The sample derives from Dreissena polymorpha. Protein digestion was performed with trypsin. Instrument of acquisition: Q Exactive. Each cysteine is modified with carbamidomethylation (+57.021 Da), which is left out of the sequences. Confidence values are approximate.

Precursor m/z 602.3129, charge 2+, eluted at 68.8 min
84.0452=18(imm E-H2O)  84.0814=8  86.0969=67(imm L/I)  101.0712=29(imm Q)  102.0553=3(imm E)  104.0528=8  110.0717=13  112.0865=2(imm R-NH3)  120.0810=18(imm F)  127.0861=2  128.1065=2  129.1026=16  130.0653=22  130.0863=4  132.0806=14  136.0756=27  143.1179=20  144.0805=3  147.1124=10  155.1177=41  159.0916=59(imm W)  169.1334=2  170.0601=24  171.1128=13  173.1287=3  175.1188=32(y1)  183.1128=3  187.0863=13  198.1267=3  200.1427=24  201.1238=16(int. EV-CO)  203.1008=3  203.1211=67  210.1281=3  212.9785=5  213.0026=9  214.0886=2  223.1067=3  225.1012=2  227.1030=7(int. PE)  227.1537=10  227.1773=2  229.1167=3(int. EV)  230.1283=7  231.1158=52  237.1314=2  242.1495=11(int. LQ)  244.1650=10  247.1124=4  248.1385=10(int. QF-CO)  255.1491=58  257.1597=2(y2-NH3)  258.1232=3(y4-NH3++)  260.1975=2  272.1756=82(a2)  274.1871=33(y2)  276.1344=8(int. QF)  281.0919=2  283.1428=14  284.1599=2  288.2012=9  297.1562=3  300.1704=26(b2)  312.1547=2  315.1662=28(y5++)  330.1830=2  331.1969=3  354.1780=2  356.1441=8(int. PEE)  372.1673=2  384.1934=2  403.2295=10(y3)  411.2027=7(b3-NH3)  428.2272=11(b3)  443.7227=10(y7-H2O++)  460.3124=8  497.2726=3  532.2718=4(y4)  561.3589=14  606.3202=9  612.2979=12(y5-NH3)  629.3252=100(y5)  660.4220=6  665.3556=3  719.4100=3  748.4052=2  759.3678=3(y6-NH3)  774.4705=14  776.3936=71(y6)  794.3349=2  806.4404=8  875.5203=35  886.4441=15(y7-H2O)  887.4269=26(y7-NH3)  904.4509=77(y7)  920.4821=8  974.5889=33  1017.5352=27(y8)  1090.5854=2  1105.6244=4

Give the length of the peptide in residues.
Peptide length = 9 residues.

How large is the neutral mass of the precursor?
Mass (neutral) 1202.611 Da, computed as (m/z − 1.00728) × 2.

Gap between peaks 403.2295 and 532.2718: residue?
It works out to 129.0423, which fits glutamate (E) (residue mass 129.0426).

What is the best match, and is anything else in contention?
WLQFPEEVR [99%]

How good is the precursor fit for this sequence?
Referenced to the computed m/z of 602.3115, the error is +2.4 ppm.

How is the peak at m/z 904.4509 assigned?
Ion: y7. m/z: 904.4509. Corresponds to the last 7 residues (QFPEEVR), charge 1+.